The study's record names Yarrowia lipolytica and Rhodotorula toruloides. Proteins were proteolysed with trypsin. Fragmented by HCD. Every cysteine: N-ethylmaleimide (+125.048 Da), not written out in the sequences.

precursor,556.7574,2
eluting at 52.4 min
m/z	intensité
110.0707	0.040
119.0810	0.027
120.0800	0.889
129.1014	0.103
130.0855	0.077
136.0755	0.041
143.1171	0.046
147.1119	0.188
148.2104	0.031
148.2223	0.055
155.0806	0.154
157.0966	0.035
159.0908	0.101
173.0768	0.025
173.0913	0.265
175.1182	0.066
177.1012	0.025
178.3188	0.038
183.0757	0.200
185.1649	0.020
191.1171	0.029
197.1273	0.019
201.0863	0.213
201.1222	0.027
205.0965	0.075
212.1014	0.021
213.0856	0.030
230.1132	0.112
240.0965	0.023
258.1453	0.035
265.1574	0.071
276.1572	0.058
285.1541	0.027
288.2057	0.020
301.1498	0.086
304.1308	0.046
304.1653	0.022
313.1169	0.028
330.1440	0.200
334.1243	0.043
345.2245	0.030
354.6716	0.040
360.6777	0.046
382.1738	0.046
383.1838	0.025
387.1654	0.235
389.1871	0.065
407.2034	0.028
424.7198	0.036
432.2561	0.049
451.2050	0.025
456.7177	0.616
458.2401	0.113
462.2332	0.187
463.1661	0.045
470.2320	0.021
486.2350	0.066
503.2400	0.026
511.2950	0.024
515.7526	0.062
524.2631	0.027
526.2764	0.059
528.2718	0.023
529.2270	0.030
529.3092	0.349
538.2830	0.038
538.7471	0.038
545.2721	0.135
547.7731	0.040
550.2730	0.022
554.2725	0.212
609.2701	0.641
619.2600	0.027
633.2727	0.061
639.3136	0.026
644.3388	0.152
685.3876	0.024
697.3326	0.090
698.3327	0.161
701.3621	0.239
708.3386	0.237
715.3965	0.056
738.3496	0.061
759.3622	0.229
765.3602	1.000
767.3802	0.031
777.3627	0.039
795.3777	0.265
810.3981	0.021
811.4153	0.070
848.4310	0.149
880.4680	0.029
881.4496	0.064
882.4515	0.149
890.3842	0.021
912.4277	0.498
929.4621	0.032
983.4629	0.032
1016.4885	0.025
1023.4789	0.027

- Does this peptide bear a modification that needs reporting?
  Yes - oxidation on M6.

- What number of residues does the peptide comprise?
  Residue count: 9.

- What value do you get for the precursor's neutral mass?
  It is 1111.500 Da, since (m/z − 1.00728) × 2 gives that value.

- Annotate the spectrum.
  imm. F	120.0800
y1-H2O	129.1014
y1-NH3	130.0855
y1	147.1119
internal-GV	157.0966
imm. W	159.0908
a2	173.0913
internal-FG-CO	177.1012
b2-H2O	183.0757
b2	201.0863
internal-FG	205.0965
y2-H2O	258.1453
y2	276.1572
internal-GVM[Oxidation]	304.1308
internal-FGV	304.1653
b3-H2O	330.1440
internal-M[Oxidation]W	334.1243
y5++	354.6716
y6++	383.1838
b4-H2O	387.1654
y7-CH4SO++	424.7198
y7++	456.7177
y3	462.2332
internal-M[Oxidation]WE	463.1661
b5-H2O	486.2350
y4-CH4SO	545.2721
y4	609.2701
b6-H2O	633.2727
y5-CH4SO	644.3388
y6-CH4SO	701.3621
y5	708.3386
y6	765.3602
y7-CH4SO	848.4310
y7	912.4277
y8	983.4629

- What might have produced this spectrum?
  EAFGVM[Oxidation]WEK [very high]

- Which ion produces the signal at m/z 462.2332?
  The identity of the m/z 462.2332 peak is y3: the last 3 residues (WEK), charge 1+.

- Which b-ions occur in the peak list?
  b2.

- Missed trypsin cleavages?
  None were missed.